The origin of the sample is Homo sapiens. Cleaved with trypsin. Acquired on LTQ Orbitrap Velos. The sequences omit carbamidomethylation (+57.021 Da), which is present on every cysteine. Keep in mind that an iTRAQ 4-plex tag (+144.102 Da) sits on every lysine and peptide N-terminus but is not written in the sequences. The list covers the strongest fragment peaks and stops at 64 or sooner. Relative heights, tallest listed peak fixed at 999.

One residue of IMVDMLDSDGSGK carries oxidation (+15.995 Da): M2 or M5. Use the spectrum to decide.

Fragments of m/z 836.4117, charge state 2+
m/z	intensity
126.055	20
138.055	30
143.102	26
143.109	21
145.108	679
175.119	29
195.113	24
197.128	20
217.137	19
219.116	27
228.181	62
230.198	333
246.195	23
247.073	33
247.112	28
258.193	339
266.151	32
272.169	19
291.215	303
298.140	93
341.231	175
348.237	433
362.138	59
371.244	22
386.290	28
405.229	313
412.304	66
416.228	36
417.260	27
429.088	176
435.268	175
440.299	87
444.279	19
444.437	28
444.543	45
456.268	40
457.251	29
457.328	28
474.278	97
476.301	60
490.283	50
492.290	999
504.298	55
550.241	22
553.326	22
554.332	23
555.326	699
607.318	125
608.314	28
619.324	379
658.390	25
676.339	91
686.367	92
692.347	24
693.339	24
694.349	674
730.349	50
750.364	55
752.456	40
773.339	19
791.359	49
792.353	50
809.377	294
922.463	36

The modification resides on M2; written in full, IM(+15.99)VDMLDSDGSGK. Modification at M2 explains b2 at 405.229, b3 at 504.298 and b4 at 619.324; modification at M5 does not.

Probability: 99%
Explained peaks: 291.215 [y1] | 348.237 [y2] | 435.268 [y3] | 492.290 [y4] | 607.318 [y5] | 694.349 [y6] | 809.377 [y7] | 922.463 [y8] | 258.193 [b1] | 405.229 [b2] | 504.298 [b3] | 619.324 [b4] | 750.364 [b5] | 417.260 [y3-H2O] | 474.278 [y4-H2O] | 676.339 [y6-H2O] | 791.359 [y7-H2O] | 792.353 [y7-NH3] | 341.231 [b2-CH4SO] | 440.299 [b3-CH4SO] | 555.326 [b4-CH4SO] | 686.367 [b5-CH4SO] | 230.198 [a1] | 476.301 [a3] | 219.116 [M(+15.99)V-CO internal] | 247.073 [DM internal] | 247.112 [M(+15.99)V internal] | 362.138 [M(+15.99)VD internal] | 145.108 [intact tag] | 608.314 [y5 iso1]